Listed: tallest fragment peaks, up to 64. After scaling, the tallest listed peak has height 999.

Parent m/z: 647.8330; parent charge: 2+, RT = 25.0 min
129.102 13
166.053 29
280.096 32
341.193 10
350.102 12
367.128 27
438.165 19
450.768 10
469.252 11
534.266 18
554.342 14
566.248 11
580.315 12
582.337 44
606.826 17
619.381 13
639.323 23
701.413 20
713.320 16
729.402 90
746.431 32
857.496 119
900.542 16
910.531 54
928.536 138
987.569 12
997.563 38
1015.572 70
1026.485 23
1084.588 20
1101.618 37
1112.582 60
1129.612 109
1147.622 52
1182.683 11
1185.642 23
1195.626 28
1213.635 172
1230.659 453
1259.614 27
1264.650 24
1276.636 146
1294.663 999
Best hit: SPRQLFKASNM(ox)
How sure: 0.99
Formula: C55H91N17O17S
Theoretical neutral mass: 1293.6500 Da
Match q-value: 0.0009
Source protein: Lipopolysaccharide-responsive and beige-like anchor protein (LRBA, P50851)
Residues: 2201-2211
Taxon: Homo sapiens
Measured neutral mass: 1293.651 Da
Assignments: prec (1294.663) | b8 (928.536) | b7 (857.496) | b10 (1129.612) | b6 (729.402) | b9 (1015.572) | b10-NH3 (1112.582) | b8-H2O (910.531) | b5 (582.337) | b9-H2O (997.563) | a10 (1101.618) | y2 (280.096) | y1 (166.053) | y3 (367.128) | prec-NH3^2 (639.323) | a6 (701.413) | y4 (438.165) | a8 (900.542) | y6 (713.320) | a5 (554.342) | a9 (987.569) | y3-NH3 (350.102) | b4 (469.252) | b3 (341.193)

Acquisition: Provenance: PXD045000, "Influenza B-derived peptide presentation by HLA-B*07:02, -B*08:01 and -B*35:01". Sample: Homo sapiens. Experimental condition: strain: C1R.B*07:02; material: B-lymphoblastoid cells; genotype: transfected with HLA-B*07:02; treatment: uninfected; extract: HLA class I peptides immunopurified with W6/32 antibody; fraction: pool 6. Peptides analyzed as is, no protease digest. MS used: Q Exactive.